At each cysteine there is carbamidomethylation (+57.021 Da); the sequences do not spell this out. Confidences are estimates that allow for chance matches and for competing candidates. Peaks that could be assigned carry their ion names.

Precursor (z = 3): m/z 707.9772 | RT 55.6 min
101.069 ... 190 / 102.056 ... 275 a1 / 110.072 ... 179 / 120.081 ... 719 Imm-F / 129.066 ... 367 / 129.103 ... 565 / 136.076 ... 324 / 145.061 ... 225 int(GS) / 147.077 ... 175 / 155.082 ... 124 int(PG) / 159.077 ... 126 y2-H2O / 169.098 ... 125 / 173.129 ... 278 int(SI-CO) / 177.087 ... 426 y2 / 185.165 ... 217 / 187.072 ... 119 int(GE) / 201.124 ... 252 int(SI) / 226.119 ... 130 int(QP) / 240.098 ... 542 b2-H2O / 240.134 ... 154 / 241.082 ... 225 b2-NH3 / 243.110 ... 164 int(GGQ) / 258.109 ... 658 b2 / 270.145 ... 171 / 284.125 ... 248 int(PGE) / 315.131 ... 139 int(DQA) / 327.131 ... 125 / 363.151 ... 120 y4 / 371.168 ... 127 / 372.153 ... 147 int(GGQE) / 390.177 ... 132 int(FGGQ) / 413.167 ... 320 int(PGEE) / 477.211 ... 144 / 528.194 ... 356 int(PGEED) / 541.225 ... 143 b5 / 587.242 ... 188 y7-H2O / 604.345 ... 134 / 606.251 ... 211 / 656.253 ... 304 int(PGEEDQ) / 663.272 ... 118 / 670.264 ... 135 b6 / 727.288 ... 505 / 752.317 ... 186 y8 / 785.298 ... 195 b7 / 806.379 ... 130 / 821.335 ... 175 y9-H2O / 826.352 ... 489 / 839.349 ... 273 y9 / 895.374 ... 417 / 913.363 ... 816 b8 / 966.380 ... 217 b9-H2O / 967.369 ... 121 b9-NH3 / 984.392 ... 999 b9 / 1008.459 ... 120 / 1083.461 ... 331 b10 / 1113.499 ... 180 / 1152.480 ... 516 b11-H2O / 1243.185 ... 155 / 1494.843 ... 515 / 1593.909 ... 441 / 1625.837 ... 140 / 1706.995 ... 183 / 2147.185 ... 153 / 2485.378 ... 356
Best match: EQPGEEDQAVSISFGGQEGSA (0.99)
Monoisotopic mass: 2120.9134 Da | Precursor mass error: -1.7 ppm | Explained intensity: 59% | Bonds covered: 11 of 20 | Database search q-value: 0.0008 | Observed mass: 2120.910 Da | Order taken from the database: E1-Q2, P3-E5, S11-I12, F14-Q17, E18-G19, S20-A21

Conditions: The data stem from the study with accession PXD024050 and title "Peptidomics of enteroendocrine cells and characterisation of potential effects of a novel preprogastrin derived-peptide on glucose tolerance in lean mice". The sample was obtained from Mus musculus. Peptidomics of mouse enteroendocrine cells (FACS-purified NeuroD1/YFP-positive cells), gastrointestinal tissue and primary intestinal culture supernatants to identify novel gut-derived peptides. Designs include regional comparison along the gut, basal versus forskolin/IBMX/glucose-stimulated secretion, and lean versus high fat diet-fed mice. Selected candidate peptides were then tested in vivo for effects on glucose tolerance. No enzymatic digestion preceded the measurement of these peptides. The instrument used was Q Exactive.